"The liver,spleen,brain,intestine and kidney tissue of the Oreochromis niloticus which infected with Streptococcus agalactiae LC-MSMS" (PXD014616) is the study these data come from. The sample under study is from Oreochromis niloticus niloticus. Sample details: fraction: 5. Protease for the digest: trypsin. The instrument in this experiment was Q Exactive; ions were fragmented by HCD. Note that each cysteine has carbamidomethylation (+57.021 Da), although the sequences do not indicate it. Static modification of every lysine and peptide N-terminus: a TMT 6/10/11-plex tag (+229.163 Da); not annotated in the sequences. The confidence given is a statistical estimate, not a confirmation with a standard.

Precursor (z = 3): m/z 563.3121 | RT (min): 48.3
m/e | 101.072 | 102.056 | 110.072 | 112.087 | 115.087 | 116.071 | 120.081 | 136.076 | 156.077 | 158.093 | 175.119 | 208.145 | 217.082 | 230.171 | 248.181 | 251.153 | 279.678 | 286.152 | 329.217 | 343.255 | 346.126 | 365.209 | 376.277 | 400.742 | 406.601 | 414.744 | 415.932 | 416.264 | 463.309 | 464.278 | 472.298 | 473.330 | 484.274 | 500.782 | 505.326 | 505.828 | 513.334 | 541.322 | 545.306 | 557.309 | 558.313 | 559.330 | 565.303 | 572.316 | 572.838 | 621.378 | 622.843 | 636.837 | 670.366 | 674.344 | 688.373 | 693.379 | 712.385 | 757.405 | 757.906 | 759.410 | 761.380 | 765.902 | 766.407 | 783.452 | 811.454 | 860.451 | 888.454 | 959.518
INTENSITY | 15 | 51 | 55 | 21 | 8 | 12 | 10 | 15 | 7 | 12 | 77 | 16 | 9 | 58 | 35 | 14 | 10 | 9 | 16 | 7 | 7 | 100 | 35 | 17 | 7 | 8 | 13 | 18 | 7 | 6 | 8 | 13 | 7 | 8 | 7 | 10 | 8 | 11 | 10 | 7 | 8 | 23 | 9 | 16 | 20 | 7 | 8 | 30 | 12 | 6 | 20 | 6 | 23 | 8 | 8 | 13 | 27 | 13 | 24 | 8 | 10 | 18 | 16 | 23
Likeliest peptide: DRLDVVSEELQR - confident, 99%
Mods: only the fixed ones; Elemental formula: C68[13C]4H123N20[15N]O25; Calculated monoisotopic mass: 1686.9104 Da; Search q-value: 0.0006; Source protein: Rapunzel 4 (rpz4, A0A669DWT8)
What each peak is: 101.072: immonium Q, 102.056: immonium E, 112.087: immonium R-NH3, 158.093: y1-NH3, 175.119: y1, 230.171: tag ion, 251.153: b2²⁺, 286.152: y2-NH3, 346.126: internal SEE, 365.209: b4²⁺, 414.744: b5²⁺, 416.264: y3, 464.278: b6²⁺, 484.274: b2-NH3, 545.306: y4, 557.309: p-H2O³⁺, 572.316: b8²⁺, 636.837: b9²⁺, 674.344: y5, 693.379: b10²⁺, 712.385: b4-NH3, 757.405: b11²⁺, 757.906: b11²⁺ iso1, 761.380: y6, 811.454: b5-NH3, 860.451: y7, 959.518: y8